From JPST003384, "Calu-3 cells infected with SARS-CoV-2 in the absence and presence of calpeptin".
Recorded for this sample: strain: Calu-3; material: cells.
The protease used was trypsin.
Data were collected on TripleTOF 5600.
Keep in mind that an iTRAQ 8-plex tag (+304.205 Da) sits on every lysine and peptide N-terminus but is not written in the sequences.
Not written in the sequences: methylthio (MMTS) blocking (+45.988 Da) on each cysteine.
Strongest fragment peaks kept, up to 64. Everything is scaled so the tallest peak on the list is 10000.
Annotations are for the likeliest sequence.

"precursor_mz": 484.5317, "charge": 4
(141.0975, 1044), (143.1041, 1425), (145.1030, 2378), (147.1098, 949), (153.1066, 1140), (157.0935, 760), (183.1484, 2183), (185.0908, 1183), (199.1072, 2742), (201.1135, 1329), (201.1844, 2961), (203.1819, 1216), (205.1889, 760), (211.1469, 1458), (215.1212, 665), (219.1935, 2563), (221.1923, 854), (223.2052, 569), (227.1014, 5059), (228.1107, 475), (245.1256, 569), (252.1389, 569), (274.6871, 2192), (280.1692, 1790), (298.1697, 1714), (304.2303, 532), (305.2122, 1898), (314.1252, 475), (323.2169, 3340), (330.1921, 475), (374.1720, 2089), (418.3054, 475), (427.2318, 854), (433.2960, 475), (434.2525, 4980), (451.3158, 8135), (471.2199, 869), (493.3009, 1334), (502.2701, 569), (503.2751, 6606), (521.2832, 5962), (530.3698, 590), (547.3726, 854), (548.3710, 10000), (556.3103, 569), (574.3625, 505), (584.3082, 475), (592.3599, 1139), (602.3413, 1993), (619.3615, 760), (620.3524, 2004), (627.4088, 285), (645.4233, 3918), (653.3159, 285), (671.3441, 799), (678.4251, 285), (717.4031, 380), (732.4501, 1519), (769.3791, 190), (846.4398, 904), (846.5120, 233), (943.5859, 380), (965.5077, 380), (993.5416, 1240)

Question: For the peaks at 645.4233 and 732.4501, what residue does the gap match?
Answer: The gap amounts to 87.0268; the matching residue is serine (S) at residue mass 87.0320.

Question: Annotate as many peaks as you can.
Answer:
| m/z | ion |
|---|---|
| 451.3158 | y1 +K |
| 548.3710 | y2 +P |
| 274.6871 | y2^2 |
| 645.4233 | y3 +P |
| 323.2169 | y3^2 |
| 732.4501 | y4 +S |
| 434.2525 | b1 +E |
| 521.2832 | b2 +S |
| 620.3524 | b3 +V |
| 717.4031 | b4 +P |
| 846.4398 | b5 +E |
| 627.4088 | y3-H2O |
| 503.2751 | b2-H2O |
| 602.3413 | b3-H2O |
| 592.3599 | a3 |
| 185.0908 | int(SP) |
| 199.1072 | int(PE-CO) |
| 227.1014 | int(PE) |
| 245.1256 | int(FP) |
| 471.2199 | int(PEFP) |
| 584.3082 | int(PEFPL) |
| 305.2122 | tag ion |

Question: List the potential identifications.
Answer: ESVPEFPLSPPK
ID confidence: 99%
Competing matches: none found

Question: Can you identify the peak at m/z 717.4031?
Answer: The identity of the m/z 717.4031 peak is b4: the first 4 residues (ESVP), charge 1+.

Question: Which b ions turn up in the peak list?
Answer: b1, b2, b3, b4 and b5.

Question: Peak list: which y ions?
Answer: y1, y2, y3 and y4.